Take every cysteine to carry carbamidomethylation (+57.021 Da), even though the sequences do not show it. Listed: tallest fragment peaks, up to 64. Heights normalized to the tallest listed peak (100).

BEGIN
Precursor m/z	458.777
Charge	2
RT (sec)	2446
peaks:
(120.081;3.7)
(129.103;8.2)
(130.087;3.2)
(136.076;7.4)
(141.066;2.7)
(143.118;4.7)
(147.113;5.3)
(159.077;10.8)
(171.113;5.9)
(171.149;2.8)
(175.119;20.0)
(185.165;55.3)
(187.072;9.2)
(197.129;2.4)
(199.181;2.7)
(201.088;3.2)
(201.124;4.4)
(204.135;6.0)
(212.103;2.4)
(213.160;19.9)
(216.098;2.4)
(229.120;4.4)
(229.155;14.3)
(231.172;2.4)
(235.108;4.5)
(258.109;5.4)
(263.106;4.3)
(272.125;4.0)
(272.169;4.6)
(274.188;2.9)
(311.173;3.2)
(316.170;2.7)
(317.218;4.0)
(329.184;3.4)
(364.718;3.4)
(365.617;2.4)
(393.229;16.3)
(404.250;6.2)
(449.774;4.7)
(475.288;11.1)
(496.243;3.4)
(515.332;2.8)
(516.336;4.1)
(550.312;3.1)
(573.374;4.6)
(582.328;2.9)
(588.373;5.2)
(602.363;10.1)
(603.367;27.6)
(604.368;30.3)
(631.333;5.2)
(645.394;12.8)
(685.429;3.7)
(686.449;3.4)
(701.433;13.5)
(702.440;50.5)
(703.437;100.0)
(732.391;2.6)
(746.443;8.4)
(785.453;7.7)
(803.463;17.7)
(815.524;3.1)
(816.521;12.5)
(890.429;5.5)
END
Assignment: LGTGLASLGK
Confidence in the match: 0.99
Mods: none
Calculated monoisotopic mass: 915.5389 Da
Explained intensity: 23%
Cleavages seen: 9 of 9
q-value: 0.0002
Precursor neutral mass: 915.539 Da
Cleavage: one end was not made by the enzyme
Order not fixed by the main ion series: none
Annotated peaks:
147.113  y1
204.135  y2
317.218  y3
404.250  y4
475.288  y5
588.373  y6
645.394  y7
746.443  y8
803.463  y9
171.113  b2
329.184  b4
129.103  y1-18
130.087  y1-17
364.718  y8-18^2
785.453  y9-18
393.229  y9-18^2
311.173  b4-18
582.328  b7-18
143.118  a2
449.774  p-18^2
216.098  internal GTG

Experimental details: The sample comes from Moorella thermoacetica ATCC 39073. Recorded for this sample: strain: ATCC 39073. Digestion: trypsin. Fragmentation was carried out by HCD, with Orbitrap Fusion Lumos as the instrument.